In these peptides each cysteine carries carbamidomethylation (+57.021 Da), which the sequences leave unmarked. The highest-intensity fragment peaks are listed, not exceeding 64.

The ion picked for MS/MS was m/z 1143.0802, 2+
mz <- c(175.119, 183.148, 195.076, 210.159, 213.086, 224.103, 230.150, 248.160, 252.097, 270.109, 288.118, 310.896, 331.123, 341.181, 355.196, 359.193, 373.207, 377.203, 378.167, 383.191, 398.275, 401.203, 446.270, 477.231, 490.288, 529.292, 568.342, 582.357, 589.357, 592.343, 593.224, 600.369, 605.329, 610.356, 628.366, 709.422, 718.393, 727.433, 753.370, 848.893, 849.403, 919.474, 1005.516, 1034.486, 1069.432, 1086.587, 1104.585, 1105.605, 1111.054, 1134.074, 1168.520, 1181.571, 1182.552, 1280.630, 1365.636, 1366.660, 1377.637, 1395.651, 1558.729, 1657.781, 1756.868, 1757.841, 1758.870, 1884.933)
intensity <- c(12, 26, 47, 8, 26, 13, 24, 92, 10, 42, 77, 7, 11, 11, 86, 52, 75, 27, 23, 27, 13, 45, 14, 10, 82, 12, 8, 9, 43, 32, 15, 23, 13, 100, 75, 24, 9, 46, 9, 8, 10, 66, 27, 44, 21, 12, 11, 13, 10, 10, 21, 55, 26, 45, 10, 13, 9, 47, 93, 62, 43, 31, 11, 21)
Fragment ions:
y2	248.16
y3	377.20
y4	490.29
y5	589.36
y6	718.39
y8	919.47
y9	1034.49
y10	1181.57
y11	1280.63
y12	1395.65
y13	1558.73
y14	1657.78
y15	1756.87
y16	1884.93
b3	288.12
b4	401.20
b5	529.29
b6	628.37
b7	727.43
b9	1005.52
b10	1104.59
b15²⁺	848.89
y2-H2O	230.15
y3-H2O	359.19
y12-H2O	1377.64
b2-H2O	213.09
b3-H2O	270.11
b4-H2O	383.19
b6-H2O	610.36
b7-H2O	709.42
b10-H2O	1086.59
a4	373.21
a6	600.37
precursor-H2O²⁺	1134.07
internal SNE	331.12
internal VYD	378.17
internal GIKV	398.28
internal VVYD	477.23
Plausible peptides:
* ETGIKVVYDVFDSNEVLETK [very high, 99%]
Modified residues: none
Elemental formula: C102H161N23O36
Precursor mass error: -0.7 ppm
Matched intensity: 76%
Cleavages seen: 15 of 19
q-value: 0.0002
From protein: Putrescine-binding periplasmic protein (SAMN04488557_3933, A0A1I7NW60)
Observed mass: 2284.146 Da

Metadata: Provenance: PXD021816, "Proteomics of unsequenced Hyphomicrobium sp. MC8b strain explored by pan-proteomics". This sample is of Hyphomicrobium sp. MC8b origin. The sample: strain: MC8b; material: cells; medium: mineral minimal medium; time: exponential phase; genome: PRJEB40967. Protease: trypsin. The measurements were made on Q Exactive HF.